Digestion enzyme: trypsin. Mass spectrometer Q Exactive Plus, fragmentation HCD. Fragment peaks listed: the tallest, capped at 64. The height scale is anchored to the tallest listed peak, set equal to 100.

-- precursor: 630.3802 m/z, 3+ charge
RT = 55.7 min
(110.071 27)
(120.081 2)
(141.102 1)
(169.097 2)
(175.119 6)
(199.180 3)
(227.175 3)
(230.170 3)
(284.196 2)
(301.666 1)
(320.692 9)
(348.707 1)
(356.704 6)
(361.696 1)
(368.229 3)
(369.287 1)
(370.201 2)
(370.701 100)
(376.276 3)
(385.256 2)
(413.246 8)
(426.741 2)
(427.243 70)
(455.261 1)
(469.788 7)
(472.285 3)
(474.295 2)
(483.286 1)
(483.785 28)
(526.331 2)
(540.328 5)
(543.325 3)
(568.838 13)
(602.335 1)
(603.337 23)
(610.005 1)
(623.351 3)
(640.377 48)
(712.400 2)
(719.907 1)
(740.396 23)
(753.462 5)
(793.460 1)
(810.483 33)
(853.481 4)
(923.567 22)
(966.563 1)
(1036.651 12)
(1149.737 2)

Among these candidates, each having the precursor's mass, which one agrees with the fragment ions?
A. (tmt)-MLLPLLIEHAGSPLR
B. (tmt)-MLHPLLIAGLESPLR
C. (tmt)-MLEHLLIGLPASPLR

Option C. Count of matched b and y ions: 4 for A, 4 for B and 21 for C.

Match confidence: near certain, 99%
Fragment ions: 370.701 b4++; 427.243 b5++; 640.377 y6+; 810.483 y8+; 483.785 b6++; 110.071 imm H; 603.337 b3+; 740.396 b4+; 923.567 y9+; 568.838 b8++; 1036.651 y10+; 320.692 y6++; 175.119 y1+; 753.462 y7+; 540.328 b7++; 853.481 b5+; 543.325 y5+; 199.180 LL-CO internal; 230.170 intact tag; 368.229 y3-NH3+; 623.351 y6-NH3+; 227.175 LL internal; 472.285 y4+; 385.256 y3+; 284.196 LIG internal; 474.295 b2+; 712.400 a4+; 1149.737 y11+; 169.097 PA internal; 141.102 PA-CO internal; 455.261 y4-NH3+; 966.563 b6+; 361.696 b4-H2O++; 793.460 y8-NH3+